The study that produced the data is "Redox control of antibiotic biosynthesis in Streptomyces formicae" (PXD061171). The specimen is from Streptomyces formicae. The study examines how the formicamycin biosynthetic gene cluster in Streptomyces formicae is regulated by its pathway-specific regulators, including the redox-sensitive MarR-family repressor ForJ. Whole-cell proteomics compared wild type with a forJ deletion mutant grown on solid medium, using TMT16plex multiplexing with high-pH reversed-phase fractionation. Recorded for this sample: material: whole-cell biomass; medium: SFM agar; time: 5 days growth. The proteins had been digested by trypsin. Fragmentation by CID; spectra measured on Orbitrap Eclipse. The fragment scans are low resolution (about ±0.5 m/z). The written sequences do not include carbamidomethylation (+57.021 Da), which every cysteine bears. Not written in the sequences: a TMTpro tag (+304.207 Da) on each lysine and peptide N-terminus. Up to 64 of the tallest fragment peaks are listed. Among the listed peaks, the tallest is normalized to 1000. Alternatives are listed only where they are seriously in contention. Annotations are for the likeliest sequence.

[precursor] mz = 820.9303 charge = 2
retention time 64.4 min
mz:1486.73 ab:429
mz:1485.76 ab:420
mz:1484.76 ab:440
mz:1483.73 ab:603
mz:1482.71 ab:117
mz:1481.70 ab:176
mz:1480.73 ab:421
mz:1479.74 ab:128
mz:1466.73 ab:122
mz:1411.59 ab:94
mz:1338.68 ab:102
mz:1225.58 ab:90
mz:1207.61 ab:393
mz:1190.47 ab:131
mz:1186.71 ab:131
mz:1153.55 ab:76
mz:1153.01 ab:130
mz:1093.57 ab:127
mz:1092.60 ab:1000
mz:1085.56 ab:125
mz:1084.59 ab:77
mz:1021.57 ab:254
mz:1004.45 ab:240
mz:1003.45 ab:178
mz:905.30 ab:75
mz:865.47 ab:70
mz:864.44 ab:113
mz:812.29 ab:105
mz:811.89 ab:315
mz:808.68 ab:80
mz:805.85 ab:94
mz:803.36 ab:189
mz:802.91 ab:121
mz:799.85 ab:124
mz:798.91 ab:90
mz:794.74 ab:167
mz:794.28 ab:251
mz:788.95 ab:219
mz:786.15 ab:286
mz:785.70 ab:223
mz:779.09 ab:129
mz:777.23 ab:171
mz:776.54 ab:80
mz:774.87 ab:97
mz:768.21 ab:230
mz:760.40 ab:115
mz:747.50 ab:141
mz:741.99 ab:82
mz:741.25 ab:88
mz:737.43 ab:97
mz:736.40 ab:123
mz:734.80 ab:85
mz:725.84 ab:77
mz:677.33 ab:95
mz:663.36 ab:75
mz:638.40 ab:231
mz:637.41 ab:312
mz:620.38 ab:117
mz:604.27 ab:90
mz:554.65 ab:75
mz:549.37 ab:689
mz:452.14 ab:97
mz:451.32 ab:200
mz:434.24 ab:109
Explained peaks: {"434.24": "b(1)", "549.37": "b(2)", "604.27": "y(12)(2+)", "620.38": "b(3)", "677.33": "b(4)", "811.89": "prec-H2O(2+)", "1004.45": "y(10)-NH3", "1021.57": "y(10)", "1092.60": "y(11)", "1093.57": "y(11) isotope", "1207.61": "y(12)", "1225.58": "b(9)", "1338.68": "b(10)", "1466.73": "b(12)"}
Candidate peptides:
- EDAGFSQSVLGAR [0.99]
Modifications: only the fixed ones | Elemental formula: C64[13C]7H114N18[15N]2O24 | Intensity explained: 31% | Bonds covered: 7 of 12 | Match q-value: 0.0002 | Stretches of unproven order: F5-V9, G11-A12